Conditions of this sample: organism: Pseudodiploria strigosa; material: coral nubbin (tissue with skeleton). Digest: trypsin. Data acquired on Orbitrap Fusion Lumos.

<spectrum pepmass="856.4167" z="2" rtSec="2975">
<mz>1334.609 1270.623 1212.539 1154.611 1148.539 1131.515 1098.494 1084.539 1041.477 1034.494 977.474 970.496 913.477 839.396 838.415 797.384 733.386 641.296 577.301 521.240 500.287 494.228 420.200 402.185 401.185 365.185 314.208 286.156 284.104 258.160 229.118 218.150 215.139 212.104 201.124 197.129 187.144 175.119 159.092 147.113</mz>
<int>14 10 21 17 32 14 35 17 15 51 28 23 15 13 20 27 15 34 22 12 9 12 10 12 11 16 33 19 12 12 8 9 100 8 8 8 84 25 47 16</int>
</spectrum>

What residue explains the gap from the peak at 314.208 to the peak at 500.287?
The step is 186.079; tryptophan (W) has residue mass 186.079 and matches it.

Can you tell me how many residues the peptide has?
It has 15 residues.

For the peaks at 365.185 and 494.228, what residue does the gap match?
The observed gap, 129.043, agrees with the residue mass of glutamate (E), 129.043.

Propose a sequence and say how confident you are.
TIVWNGPM[+15.9949]GVFEMSK - almost certain

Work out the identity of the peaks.
147.11  y1
159.09  immonium W
187.14  a2
197.13  b2-H2O
215.14  b2
258.16  VW-CO internal
286.16  VW internal
314.21  b3
365.19  y3
401.19  PM[+15.9949]GV internal
494.23  y4
500.29  b4
521.24  y9 2+
641.30  y5
797.38  y7
977.47  y9-CH4SO
1034.49  y10-CH4SO
1041.48  y9
1098.49  y10
1148.54  y11-CH4SO
1212.54  y11

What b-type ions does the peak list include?
b2, b3 and b4.

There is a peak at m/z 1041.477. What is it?
That peak, m/z 1041.477, is y9: the last 9 residues (PMGVFEMSK), charge 1+.

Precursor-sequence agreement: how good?
That is an error of +4.6 ppm, since the calculated m/z is 856.4128.

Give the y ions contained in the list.
y1, y3, y4, y5, y7, y9, y10 and y11.